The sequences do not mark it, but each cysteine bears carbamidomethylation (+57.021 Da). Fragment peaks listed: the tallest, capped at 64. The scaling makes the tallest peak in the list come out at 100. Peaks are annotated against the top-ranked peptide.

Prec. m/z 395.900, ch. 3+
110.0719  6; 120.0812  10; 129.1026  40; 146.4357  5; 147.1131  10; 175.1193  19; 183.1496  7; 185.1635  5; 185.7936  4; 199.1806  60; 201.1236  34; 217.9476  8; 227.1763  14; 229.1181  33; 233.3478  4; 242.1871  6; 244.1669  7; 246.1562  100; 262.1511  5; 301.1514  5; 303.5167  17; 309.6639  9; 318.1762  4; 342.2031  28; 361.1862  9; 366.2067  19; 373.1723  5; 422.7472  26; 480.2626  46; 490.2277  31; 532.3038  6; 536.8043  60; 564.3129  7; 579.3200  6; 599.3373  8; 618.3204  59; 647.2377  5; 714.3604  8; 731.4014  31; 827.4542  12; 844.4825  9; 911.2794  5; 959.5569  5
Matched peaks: y1 at 175.12; a2 at 199.18; int LD-CO at 201.12; b2 at 227.18; int LD at 229.12; int LK at 242.19; y2 at 246.16; y5-NH3++ at 301.15; y5++ at 309.66; b3 at 342.20; y3 at 361.19; y6++ at 366.21; int KED at 373.17; y7++ at 422.75; y8++ at 480.26; y4 at 490.23; y9++ at 536.80; y5 at 618.32; y6 at 731.40; y7-NH3 at 827.45; y7 at 844.48
Peptide call: ILDLLKEDAR 0.99
Modifications: none | Elemental formula: C52H92N14O17 | Monoisotopic mass: 1184.6765 Da | Measured neutral mass: 1184.678 Da | Residues the ladder does not order: none

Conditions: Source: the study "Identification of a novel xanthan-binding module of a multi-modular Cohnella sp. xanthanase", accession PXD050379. The sample was obtained from Cohnella sp. Experimental condition: strain: 56 VKM B-36720; genome: JAZDQE000000000; material: culture supernatant (secretome); extract: in-gel tryptic digest. Proteins were subjected to digestion with trypsin. Instrument = Q Exactive HF; fragmentation = HCD.